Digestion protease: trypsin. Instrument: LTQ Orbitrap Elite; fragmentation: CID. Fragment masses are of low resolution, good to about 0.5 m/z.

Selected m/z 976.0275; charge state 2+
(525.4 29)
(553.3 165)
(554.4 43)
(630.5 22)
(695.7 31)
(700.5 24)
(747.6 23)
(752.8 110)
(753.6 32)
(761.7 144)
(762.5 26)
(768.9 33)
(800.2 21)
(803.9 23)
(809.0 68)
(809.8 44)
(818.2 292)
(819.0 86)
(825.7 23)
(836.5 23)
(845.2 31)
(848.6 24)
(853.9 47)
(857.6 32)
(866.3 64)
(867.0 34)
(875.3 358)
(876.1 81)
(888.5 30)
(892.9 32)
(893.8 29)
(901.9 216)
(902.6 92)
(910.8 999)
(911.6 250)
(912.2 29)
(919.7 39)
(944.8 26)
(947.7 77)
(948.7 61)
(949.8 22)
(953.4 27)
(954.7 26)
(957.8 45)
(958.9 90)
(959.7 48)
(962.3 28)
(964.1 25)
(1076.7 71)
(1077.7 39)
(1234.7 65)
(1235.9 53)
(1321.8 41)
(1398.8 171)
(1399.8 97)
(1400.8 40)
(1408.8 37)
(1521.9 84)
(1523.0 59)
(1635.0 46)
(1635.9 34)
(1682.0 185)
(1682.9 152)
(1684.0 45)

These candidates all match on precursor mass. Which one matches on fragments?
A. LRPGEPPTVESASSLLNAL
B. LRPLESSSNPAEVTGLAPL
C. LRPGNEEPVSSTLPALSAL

Result: A, LRPGEPPTVESASSLLNAL.

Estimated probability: 99%
Matched peaks: {"b5": 553.3, "b5 iso1": 554.4, "y6": 630.5, "y7-NH3": 700.5, "b7": 747.6, "b15++": 761.7, "b16++": 818.2, "b8": 848.6, "y9-H2O": 857.6, "b17++": 875.3, "b18++ or y18-H2O++": 910.8, "b9": 947.7, "b10": 1076.7, "b10 iso1": 1077.7, "b12": 1234.7, "b12 iso1": 1235.9, "b13": 1321.8, "y14": 1398.8, "y14 iso1": 1399.8, "b14": 1408.8, "b15": 1521.9, "b15 iso1": 1523.0, "b16": 1635.0, "b16 iso1": 1635.9, "y17": 1682.0, "y17 iso1": 1682.9}